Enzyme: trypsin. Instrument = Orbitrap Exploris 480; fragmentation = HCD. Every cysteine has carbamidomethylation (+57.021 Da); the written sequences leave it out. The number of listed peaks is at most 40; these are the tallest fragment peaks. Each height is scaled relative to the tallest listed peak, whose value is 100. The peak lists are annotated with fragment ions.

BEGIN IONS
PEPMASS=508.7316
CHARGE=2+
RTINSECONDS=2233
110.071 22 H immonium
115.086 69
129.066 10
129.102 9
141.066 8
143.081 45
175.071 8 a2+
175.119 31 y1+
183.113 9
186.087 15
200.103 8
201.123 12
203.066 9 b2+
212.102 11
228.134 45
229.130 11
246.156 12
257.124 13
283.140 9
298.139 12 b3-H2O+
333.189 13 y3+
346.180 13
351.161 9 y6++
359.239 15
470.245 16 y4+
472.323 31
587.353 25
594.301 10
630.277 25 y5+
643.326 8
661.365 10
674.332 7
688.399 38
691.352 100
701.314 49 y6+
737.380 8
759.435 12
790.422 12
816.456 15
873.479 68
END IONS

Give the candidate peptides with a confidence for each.
1) DSIACHTGR (99%)

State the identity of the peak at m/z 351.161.
Identity of m/z 351.161: y6++ - the last 6 residues (ACHTGR), charge 2+.

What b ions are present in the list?
b2.